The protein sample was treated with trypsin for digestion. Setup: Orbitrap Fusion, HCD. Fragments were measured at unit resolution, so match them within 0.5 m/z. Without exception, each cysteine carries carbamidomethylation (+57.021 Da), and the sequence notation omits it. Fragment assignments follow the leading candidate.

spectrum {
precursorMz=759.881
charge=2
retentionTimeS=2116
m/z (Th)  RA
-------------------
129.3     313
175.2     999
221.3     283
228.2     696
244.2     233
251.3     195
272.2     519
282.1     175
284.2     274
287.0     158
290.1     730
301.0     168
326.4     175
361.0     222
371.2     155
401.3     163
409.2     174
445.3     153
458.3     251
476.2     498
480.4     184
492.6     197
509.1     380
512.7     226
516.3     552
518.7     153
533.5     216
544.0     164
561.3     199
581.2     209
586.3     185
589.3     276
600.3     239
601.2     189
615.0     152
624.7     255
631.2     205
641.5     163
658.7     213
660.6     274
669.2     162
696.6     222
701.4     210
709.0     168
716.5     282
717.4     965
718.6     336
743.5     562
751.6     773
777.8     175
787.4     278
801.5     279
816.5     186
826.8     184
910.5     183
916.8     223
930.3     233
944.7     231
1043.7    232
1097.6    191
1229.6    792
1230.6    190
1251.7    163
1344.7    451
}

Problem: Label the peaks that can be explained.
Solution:
- y1, 175.2
- b2, 221.3
- y2-H2O, 272.2
- y2, 290.1
- y7²⁺ or y3-H2O, 401.3
- y4, 476.2
- y9²⁺, 544.0
- a5, 561.3
- b5, 589.3
- y10²⁺, 600.3
- b6-NH3, 701.4
- y7, 801.5
- y8, 930.3
- b9, 1043.7
- b11, 1229.6
- b11 iso1, 1230.6
- b12, 1344.7

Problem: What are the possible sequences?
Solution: GYVLREPVEGEDR 0.99

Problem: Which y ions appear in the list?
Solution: y1, y2, y4, y7, y8, y9 and y10.

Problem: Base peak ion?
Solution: The peak at m/z 175.2 is the ion y1, which here means the last residue (R), charge 1+.

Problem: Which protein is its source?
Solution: Cell cycle response regulator CtrA (ctrA, A0A2N9AXC6), residues 222 to 234; the same sequence is also encoded elsewhere (other genes: 1).

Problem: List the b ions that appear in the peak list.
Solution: b2, b5, b9, b11 and b12.